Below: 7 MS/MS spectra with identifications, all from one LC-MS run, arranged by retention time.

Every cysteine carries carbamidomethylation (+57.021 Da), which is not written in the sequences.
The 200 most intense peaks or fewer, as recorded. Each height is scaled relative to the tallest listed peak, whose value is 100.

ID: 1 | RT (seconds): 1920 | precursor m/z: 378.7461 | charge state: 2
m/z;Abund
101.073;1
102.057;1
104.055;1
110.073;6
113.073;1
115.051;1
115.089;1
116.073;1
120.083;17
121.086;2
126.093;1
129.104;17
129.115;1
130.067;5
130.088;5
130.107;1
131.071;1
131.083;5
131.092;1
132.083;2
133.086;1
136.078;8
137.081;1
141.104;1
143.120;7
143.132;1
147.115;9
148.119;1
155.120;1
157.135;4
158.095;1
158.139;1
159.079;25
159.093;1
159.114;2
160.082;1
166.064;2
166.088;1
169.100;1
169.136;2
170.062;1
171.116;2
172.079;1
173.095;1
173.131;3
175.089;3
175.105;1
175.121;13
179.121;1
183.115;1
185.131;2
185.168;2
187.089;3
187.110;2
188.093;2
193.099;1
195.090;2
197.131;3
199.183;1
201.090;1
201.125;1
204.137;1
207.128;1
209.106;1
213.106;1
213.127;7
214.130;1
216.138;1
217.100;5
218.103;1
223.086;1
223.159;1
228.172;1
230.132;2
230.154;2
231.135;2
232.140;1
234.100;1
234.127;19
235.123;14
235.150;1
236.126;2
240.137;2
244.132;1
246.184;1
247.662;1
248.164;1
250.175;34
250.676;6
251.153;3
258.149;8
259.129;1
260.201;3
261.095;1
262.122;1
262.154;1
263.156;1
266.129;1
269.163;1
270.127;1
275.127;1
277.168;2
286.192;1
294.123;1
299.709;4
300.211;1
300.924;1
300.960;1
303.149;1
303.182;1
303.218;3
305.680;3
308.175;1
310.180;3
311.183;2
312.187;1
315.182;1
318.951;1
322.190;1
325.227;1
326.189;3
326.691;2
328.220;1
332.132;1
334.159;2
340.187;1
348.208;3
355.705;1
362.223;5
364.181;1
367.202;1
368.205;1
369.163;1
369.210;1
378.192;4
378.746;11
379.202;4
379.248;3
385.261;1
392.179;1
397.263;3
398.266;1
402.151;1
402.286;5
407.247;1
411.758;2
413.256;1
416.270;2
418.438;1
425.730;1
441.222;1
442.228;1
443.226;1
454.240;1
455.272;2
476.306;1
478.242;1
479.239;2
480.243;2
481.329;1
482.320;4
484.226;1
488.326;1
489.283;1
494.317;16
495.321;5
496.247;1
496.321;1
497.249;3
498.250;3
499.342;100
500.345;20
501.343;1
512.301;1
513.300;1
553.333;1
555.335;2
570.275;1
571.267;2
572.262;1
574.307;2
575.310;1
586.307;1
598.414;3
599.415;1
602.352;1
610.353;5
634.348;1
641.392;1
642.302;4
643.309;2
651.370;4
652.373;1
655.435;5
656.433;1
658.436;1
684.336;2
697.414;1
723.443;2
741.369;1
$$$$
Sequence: TGVPVKR, near certain
Protein: Chaperone protein ClpB (clpB, A0A2X0QM83) | Residues: 546-552 | Cleavage: one end was not made by the enzyme
Assigned peaks:
129.115: R immonium
131.083: a2
158.095: y1-17
159.079: b2
160.082: b2 isotope
169.136: int VP-28
175.121: y1
197.131: int VP
228.172: int VK
230.154: a3
240.137: b3-18
250.175: y4^2
250.676: y4^2 isotope
258.149: b3
286.192: y2-17
299.709: y5^2
300.211: y5^2 isotope
303.218: y2
325.227: int PVK
328.220: y6^2
378.746: parent^2
379.248: parent^2 isotope
385.261: y3-17
402.286: y3
481.329: y4-18
482.320: y4-17
499.342: y4
500.345: y4 isotope
598.414: y5
599.415: y5 isotope
655.435: y6
656.433: y6 isotope

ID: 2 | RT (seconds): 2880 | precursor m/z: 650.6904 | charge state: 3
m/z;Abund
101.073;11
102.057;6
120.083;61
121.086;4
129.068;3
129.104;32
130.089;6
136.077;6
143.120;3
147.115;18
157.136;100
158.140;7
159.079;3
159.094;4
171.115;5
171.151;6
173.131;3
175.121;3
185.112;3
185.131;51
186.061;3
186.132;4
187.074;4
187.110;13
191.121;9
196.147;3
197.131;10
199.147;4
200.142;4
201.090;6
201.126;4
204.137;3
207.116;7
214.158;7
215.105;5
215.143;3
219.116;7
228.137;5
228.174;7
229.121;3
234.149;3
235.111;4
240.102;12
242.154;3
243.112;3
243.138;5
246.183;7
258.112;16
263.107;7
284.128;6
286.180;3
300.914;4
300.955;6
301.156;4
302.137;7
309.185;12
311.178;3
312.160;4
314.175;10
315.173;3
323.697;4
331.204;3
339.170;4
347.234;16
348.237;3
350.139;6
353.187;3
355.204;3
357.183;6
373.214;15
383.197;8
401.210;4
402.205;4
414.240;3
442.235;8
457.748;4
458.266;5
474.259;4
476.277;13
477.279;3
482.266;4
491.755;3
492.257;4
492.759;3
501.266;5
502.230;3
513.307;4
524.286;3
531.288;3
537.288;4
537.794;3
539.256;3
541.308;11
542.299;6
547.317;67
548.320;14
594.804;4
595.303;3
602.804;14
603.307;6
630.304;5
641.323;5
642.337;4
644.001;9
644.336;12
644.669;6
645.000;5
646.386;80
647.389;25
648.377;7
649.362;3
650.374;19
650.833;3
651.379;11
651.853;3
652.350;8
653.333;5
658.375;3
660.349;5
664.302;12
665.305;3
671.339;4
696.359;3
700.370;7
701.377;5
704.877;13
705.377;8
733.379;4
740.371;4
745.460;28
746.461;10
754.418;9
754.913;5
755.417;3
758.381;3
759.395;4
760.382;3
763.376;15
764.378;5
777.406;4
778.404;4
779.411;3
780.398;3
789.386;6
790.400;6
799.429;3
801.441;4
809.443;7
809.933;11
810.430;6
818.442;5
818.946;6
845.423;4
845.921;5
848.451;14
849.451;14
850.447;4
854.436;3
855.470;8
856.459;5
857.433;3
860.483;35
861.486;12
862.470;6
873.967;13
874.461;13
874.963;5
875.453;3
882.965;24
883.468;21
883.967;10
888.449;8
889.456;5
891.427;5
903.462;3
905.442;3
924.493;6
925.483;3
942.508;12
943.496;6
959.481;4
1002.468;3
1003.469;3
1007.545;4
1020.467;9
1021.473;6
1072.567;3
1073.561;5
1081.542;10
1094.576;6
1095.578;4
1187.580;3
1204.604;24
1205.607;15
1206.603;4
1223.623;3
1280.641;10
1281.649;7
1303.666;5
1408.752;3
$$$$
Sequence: ALEQVKGESFDVVAETVK selected as M+1, near certain
Protein: UPF0210 protein BTBSAS_10170 (BTBSAS_10170, A0A1D2KX52) | Residues: 226-243
Assigned peaks:
101.073: Q immonium
102.057: E immonium
120.083: F immonium
121.086: F immonium isotope
129.104: y1-18
130.089: y1-17
143.120: int VA-28
147.115: y1
157.136: a2
158.140: a2 isotope
159.079: int GE-28
171.115: int VA
171.151: int VV-28
173.131: int TV-28
185.131: b2
186.132: b2 isotope
187.074: int GE
187.110: int DV-28
199.147: int VV
200.142: int QV-28
201.090: int AE
201.126: int TV
207.116: int SF-28
215.105: int DV
215.143: int LE-28
228.137: int QV
228.174: y2-18
235.111: int SF
240.102: int EQ-18
243.138: int LE
246.183: y2
258.112: int EQ
263.107: int FD
284.128: int AET-18
286.180: a3
302.137: int AET
314.175: b3
315.173: int KGE
323.697: y6^2
339.170: int EQV-18
347.234: y3
348.237: y3 isotope
350.139: int SFD
355.204: b7-17^2
357.183: int EQV
401.210: int VAET
402.205: int KGES
414.240: a4
442.235: b4
458.266: y4-18
476.277: y4
477.279: y4 isotope
513.307: a5
524.286: b5-17
541.308: b5
547.317: y5
548.320: y5 isotope
602.804: b11^2
603.307: b11^2 isotope
646.386: y6
647.389: y6 isotope
696.359: y13-17^2
704.877: y13^2
705.377: y13^2 isotope
745.460: y7
746.461: y7 isotope
754.418: y14^2
754.913: y14^2 isotope
755.417: y14^2 2nd isotope
809.443: y15-18^2
809.933: y15-17^2
810.430: y15-17^2 isotope
818.442: y15^2
818.946: y15^2 isotope
855.470: b8
860.483: y8
861.486: y8 isotope
873.967: y16-18^2
882.965: y16^2
883.468: y16^2 isotope
883.967: y16^2 2nd isotope
924.493: b9-18
925.483: b9-17
942.508: b9
1007.545: y9
1094.576: y10
1095.578: y10 isotope
1187.580: b11-17
1204.604: b11
1205.607: b11 isotope
1206.603: b11 2nd isotope
1223.623: y11
1280.641: y12
1281.649: y12 isotope
1303.666: b12
1408.752: y13

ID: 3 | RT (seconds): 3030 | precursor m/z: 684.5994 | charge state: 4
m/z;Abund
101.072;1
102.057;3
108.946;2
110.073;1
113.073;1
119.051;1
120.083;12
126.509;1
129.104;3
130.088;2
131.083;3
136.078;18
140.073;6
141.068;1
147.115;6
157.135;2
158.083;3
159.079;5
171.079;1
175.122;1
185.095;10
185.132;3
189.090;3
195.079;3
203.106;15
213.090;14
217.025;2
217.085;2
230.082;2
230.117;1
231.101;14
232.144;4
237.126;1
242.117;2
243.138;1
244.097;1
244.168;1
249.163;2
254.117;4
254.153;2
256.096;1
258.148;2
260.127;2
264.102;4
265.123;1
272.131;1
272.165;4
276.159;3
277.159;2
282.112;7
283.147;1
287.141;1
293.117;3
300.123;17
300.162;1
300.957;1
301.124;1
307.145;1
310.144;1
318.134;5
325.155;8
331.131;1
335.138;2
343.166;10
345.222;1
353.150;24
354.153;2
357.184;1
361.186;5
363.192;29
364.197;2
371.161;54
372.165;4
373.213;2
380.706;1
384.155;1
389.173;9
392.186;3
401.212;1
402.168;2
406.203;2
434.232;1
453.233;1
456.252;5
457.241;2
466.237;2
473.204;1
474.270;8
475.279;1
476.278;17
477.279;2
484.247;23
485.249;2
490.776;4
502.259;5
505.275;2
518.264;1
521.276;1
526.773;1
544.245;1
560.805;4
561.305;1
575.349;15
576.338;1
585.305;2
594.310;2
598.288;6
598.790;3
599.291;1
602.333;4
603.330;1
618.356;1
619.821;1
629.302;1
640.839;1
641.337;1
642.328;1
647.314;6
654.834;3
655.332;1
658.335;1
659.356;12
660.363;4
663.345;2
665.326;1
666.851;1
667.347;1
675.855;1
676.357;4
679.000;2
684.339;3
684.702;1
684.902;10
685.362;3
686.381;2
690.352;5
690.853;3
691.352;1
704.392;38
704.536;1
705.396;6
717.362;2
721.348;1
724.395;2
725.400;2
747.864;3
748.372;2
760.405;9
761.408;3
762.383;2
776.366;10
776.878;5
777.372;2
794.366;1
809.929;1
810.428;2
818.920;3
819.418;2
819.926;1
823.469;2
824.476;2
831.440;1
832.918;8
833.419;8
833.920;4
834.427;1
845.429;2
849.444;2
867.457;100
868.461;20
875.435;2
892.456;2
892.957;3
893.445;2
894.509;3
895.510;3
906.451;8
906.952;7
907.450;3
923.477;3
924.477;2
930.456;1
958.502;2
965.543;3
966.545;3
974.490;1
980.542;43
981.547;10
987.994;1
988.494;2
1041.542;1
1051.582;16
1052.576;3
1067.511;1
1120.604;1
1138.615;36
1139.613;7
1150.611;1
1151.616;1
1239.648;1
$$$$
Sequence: GMLVDREEHQIAN(deam)GLFYTGQLEGR selected as M+1, very likely
Protein: 5'-methylthioadenosine/S-adenosylhomocysteine nucleosidase (mtnN, A0A1D2L038) | Residues: 18-41
Assigned peaks:
101.072: Q immonium
102.057: E immonium
110.073: H immonium
120.083: F immonium
136.078: Y immonium
175.122: y1
232.144: y2
361.186: y3
380.706: y7^2
453.233: y8-18^2
457.241: y4-17
474.270: y4
526.773: y9-18^2
585.305: y5-17
598.288: b10^2
598.790: b10^2 isotope
599.291: b10^2 2nd isotope
602.333: y5
642.328: y6-17
654.834: b11^2
655.332: b11^2 isotope
659.356: y6
660.363: y6 isotope
690.352: b12^2
690.853: b12^2 isotope
691.352: b12^2 2nd isotope
747.864: b13^2
748.372: b13^2 isotope
760.405: y7
761.408: y7 isotope
832.918: b15^2
833.419: b15^2 isotope
833.920: b15^2 2nd isotope
834.427: b15^2 3rd isotope
849.444: y22^3
906.451: b16^2
906.952: b16^2 isotope
907.450: b16^2 2nd isotope
923.477: y8
924.477: y8 isotope
930.456: b8
987.994: b17^2
988.494: b17^2 isotope
1067.511: b9

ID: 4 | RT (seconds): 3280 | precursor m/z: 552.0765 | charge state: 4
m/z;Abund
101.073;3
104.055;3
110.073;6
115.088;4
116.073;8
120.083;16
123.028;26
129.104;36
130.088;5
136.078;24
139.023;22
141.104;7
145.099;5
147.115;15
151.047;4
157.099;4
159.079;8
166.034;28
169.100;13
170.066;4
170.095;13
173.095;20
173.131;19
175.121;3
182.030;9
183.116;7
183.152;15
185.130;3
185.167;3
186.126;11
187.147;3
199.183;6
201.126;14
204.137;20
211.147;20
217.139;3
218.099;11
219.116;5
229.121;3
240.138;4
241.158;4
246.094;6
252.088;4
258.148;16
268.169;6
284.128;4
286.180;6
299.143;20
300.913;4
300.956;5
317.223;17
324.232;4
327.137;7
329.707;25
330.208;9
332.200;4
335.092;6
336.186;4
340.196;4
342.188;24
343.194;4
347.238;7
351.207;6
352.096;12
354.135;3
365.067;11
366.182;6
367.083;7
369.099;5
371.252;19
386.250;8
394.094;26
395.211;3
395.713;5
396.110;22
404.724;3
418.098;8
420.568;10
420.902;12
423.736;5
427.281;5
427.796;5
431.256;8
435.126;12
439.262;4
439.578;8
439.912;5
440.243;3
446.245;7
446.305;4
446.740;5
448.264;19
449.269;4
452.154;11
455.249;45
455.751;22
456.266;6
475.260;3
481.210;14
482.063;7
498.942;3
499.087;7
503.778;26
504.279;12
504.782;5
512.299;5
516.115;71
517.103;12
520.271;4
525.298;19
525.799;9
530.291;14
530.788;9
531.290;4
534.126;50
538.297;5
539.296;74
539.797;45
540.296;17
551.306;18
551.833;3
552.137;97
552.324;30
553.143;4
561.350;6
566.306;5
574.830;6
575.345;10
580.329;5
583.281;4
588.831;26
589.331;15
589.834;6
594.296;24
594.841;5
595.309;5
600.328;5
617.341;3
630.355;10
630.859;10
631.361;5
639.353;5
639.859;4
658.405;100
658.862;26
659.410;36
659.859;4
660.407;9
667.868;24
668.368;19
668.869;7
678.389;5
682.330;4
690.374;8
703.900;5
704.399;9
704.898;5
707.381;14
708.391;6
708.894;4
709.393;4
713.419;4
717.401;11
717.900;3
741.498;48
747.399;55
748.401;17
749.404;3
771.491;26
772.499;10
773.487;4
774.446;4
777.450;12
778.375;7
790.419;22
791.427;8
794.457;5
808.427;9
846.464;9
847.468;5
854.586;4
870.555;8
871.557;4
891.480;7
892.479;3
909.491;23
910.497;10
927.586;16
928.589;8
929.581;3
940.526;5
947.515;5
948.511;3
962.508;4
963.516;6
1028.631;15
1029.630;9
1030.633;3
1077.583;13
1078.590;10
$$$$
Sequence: KVGHTGTLDPAVTGVLPIMIGK selected as M+1, near certain
Protein: tRNA pseudouridine synthase B (truB, A0A2X0QRZ1) | Residues: 30-51
Assigned peaks:
104.055: M immonium
110.073: H immonium
129.104: y1-18
130.088: y1-17
147.115: y1
186.126: y2-18
204.137: y2
211.147: b2-17
240.138: int VTG-18
258.148: int VTG
268.169: b3-17
284.128: int DPA
317.223: y3
324.232: int LPI
329.707: y6^2
330.208: y6^2 isotope
336.186: b10^3
342.188: int PIM
343.194: int PIM isotope
386.250: y7^2
395.211: int VGHT
446.245: b9-18^2
446.740: b9-17^2
448.264: y4
449.269: y4 isotope
455.249: b9^2
455.751: b9^2 isotope
503.778: b10^2
504.279: b10^2 isotope
504.782: b10^2 2nd isotope
512.299: int PIMIG
530.291: b11-18^2
530.788: b11-18^2 isotope
531.290: b11-18^2 2nd isotope
539.296: b11^2
539.797: b11^2 isotope
540.296: b11^2 2nd isotope
561.350: y5
580.329: b6
588.831: b12^2
589.331: b12^2 isotope
589.834: b12^2 2nd isotope
630.355: b13-18^2
630.859: b13-18^2 isotope
631.361: b13-18^2 2nd isotope
639.353: b13^2
639.859: b13^2 isotope
658.405: y6
658.862: b14-18^2
659.410: y6 isotope
660.407: y6 2nd isotope
667.868: b14^2
668.368: b14^2 isotope
668.869: b14^2 2nd isotope
717.401: b15^2
717.900: b15^2 isotope
771.491: y7
772.499: y7 isotope
794.457: b8
870.555: y8
871.557: y8 isotope
891.480: b9-18
892.479: b9-18 isotope
909.491: b9
910.497: b9 isotope
927.586: y9
928.589: y9 isotope
1028.631: y10
1029.630: y10 isotope
1030.633: y10 2nd isotope
1077.583: b11
1078.590: b11 isotope

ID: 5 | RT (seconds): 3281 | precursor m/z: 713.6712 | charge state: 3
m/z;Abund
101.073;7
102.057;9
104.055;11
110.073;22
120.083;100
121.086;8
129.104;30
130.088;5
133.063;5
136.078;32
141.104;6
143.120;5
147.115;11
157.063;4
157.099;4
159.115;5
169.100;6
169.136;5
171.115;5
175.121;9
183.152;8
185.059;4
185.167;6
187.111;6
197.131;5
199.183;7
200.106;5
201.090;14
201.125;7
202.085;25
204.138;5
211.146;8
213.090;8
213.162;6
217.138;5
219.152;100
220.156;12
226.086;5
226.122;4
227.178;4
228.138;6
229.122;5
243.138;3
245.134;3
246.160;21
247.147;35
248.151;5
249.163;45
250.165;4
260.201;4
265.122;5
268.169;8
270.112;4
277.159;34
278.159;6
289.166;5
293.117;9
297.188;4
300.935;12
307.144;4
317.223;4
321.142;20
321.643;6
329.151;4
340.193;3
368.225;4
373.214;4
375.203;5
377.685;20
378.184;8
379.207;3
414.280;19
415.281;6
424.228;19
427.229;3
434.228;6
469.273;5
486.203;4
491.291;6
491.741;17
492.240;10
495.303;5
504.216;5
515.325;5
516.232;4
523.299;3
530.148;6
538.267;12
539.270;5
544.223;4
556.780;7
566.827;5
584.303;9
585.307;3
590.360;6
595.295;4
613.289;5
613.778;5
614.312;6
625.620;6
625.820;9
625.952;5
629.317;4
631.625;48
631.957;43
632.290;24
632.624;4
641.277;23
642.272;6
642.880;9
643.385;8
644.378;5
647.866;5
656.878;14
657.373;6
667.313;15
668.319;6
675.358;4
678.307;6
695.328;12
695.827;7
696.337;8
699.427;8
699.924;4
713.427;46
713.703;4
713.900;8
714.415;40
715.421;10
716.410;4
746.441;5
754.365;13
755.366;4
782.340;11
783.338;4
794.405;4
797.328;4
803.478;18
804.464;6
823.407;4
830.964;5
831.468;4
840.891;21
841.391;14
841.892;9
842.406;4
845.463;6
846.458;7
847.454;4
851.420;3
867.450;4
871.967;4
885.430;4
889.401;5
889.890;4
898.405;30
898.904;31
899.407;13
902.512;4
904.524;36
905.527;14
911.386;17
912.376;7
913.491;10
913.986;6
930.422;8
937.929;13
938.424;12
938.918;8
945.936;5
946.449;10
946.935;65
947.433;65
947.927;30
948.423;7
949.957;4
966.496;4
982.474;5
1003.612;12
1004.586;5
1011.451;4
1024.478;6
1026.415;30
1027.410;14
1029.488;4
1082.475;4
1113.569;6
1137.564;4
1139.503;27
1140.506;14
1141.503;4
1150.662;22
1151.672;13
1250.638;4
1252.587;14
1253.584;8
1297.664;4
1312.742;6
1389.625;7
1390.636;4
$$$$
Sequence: VFPN(deam)GSFHLLDEDEYEAR, near certain
Protein: DUF402 family protein (BTBSAS_260002, A0A1D2KWV4) | Residues: 110-127
Assigned peaks:
102.057: E immonium
110.073: H immonium
120.083: F immonium
121.086: F immonium isotope
136.078: Y immonium
175.121: y1
199.183: int LL-28
201.090: int EA
201.125: int LD-28
213.090: int PN(deam)
219.152: a2
220.156: a2 isotope
227.178: int LL
229.122: int LD
246.160: y2
247.147: b2
248.151: b2 isotope
265.122: int EY-28
270.112: int PN(deam)G
293.117: int EY
375.203: y3
504.216: int PN(deam)GSF
538.267: y4
539.270: y4 isotope
631.625: y16^3
631.957: y16^3 isotope
632.290: y16^3 2nd isotope
632.624: y16^3 3rd isotope
641.277: int PN(deam)GSFH
667.313: y5
668.319: y5 isotope
695.328: y11^2
695.827: y11^2 isotope
782.340: y6
783.338: y6 isotope
840.891: y14^2
841.391: y14^2 isotope
841.892: y14^2 2nd isotope
889.401: y15-18^2
889.890: y15-17^2
898.405: y15^2
898.904: y15^2 isotope
899.407: y15^2 2nd isotope
911.386: y7
937.929: y16-18^2
938.424: y16-18^2 isotope
938.918: y16-18^2 2nd isotope
946.935: y16^2
947.433: y16^2 isotope
947.927: y16^2 2nd isotope
948.423: y16^2 3rd isotope
1011.451: y17-18^2
1026.415: y8
1027.410: y8 isotope
1139.503: y9
1140.506: y9 isotope
1141.503: y9 2nd isotope
1252.587: y10
1253.584: y10 isotope

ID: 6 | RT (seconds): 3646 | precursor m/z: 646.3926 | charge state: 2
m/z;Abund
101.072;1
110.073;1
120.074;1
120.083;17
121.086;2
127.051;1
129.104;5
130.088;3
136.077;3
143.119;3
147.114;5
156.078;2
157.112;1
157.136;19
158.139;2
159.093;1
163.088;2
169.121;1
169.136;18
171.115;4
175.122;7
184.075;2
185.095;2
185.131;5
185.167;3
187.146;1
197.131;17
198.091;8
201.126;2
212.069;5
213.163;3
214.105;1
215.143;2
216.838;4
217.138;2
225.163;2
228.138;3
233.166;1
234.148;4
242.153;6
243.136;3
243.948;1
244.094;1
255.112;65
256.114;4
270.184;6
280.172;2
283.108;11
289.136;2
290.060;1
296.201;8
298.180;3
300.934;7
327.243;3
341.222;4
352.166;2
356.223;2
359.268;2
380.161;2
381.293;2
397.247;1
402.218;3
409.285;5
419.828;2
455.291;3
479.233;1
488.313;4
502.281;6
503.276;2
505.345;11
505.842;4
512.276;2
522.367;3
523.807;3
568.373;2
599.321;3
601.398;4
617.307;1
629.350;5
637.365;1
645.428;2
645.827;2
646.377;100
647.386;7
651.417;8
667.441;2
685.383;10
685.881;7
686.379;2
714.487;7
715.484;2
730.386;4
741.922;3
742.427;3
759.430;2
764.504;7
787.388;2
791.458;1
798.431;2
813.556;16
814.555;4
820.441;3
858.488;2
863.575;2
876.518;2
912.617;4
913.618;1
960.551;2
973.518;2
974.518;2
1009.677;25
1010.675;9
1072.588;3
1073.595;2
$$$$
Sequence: GD(-h2o)GAPVVIIELVK, very likely
Protein: Large ribosomal subunit protein bL17 (rplQ, A0A1D2LJE7) | Residues: 124-136
Assigned peaks:
127.051: a2
129.104: y1-18
130.088: y1-17
147.114: y1
184.075: a3
212.069: b3
255.112: a4
256.114: a4 isotope
283.108: b4
296.201: int PVV
352.166: a5
356.223: int IIE
359.268: y3
380.161: b5
409.285: int PVVI
455.291: int VIIE
479.233: b6
488.313: y4
505.345: y9^2
505.842: y9^2 isotope
522.367: int PVVII
601.398: y5
651.417: int PVVIIE
714.487: y6
715.484: y6 isotope
813.556: y7
814.555: y7 isotope
912.617: y8
913.618: y8 isotope
1009.677: y9
1010.675: y9 isotope

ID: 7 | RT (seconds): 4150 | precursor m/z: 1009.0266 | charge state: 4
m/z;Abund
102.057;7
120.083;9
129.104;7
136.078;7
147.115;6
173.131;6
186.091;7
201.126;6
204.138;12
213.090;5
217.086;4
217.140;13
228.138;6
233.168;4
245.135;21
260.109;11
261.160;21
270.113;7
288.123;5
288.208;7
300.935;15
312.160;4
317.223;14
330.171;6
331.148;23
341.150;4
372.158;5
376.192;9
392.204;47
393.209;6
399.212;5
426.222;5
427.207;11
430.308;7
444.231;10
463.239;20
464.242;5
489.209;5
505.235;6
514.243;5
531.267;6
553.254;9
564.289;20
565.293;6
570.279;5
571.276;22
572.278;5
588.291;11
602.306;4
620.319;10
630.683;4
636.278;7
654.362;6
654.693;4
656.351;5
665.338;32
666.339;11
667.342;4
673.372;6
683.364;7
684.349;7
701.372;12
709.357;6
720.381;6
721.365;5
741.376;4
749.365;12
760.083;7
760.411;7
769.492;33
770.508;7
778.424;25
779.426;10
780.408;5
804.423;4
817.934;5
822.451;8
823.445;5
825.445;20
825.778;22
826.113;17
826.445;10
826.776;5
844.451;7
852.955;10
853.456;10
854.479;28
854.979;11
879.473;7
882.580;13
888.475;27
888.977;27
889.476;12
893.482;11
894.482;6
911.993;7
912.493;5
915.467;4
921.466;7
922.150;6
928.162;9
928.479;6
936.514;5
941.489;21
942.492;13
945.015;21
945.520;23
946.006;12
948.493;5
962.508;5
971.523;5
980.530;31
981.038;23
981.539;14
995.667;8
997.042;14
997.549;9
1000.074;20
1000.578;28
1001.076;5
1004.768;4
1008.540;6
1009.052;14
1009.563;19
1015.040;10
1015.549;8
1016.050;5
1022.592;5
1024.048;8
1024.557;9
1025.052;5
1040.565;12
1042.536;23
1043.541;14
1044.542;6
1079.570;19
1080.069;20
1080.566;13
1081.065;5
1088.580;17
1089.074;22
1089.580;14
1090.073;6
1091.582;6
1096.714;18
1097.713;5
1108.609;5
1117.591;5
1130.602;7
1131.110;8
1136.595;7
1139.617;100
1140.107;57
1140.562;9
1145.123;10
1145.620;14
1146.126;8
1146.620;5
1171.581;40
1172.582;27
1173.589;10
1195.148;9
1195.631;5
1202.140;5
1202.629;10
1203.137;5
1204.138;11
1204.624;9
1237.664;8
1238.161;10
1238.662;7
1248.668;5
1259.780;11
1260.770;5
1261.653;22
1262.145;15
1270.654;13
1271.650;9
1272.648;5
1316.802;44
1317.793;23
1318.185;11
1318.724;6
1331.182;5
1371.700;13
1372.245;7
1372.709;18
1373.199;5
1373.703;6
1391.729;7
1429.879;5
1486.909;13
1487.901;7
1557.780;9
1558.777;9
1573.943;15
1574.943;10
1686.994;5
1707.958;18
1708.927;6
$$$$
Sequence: ELSEHLLASKPADLEAALASEINAGETVETYITTAMNK selected as M+2, very likely
Protein: Elongation factor Ts (tsf, A0A1D2K631) | Residues: 95-132
Assigned peaks:
102.057: a1
129.104: y1-18
136.078: Y immonium
147.115: y1
261.160: y2
270.113: int ASE-18
288.123: int ASE
312.160: b3-18
330.171: b3
372.158: int NAGE
392.204: y3
393.209: y3 isotope
463.239: y4
464.242: y4 isotope
564.289: y5
565.293: y5 isotope
665.338: y6
666.339: y6 isotope
667.342: y6 2nd isotope
709.357: b6
778.424: y7
779.426: y7 isotope
822.451: b7
825.445: b24^3
825.778: b24^3 isotope
826.113: b24^3 2nd isotope
826.445: b24^3 3rd isotope
844.451: b25^3
852.955: b16^2
853.456: b16^2 isotope
879.473: b17-18^2
888.475: b17^2
888.977: b17^2 isotope
889.476: b17^2 2nd isotope
893.482: b8
894.482: b8 isotope
928.479: y17^2
936.514: b18-17^2
941.489: y8
942.492: y8 isotope
945.015: b18^2
945.520: b18^2 isotope
962.508: b9-18
971.523: b19-18^2
980.530: b19^2
981.038: b19^2 isotope
981.539: b19^2 2nd isotope
1015.040: b20-18^2
1015.549: b20-18^2 isotope
1016.050: b20-18^2 2nd isotope
1024.048: b20^2
1024.557: b20^2 isotope
1025.052: b20^2 2nd isotope
1042.536: y9
1043.541: y9 isotope
1044.542: y9 2nd isotope
1079.570: b21-18^2
1080.069: b21-18^2 isotope
1080.566: b21-18^2 2nd isotope
1081.065: b21-18^2 3rd isotope
1088.580: b21^2
1089.074: b21^2 isotope
1089.580: b21^2 2nd isotope
1090.073: b21^2 3rd isotope
1091.582: b10-17
1108.609: b10
1136.595: b22-17^2
1145.123: b22^2
1145.620: b22^2 isotope
1146.126: b22^2 2nd isotope
1146.620: b22^2 3rd isotope
1171.581: y10
1172.582: y10 isotope
1173.589: y10 2nd isotope
1202.140: b23^2
1237.664: b24^2
1238.161: b24^2 isotope
1238.662: b24^2 2nd isotope
1270.654: y11
1271.650: y11 isotope
1272.648: y11 2nd isotope
1371.700: y12
1372.709: b27-17^2
1391.729: b13
1557.780: y14
1558.777: y14 isotope

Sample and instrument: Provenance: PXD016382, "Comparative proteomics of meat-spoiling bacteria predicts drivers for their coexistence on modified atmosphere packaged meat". The digesting enzyme was trypsin. The peptide ions were fragmented by HCD; the mass spectrometer was Q Exactive HF-X.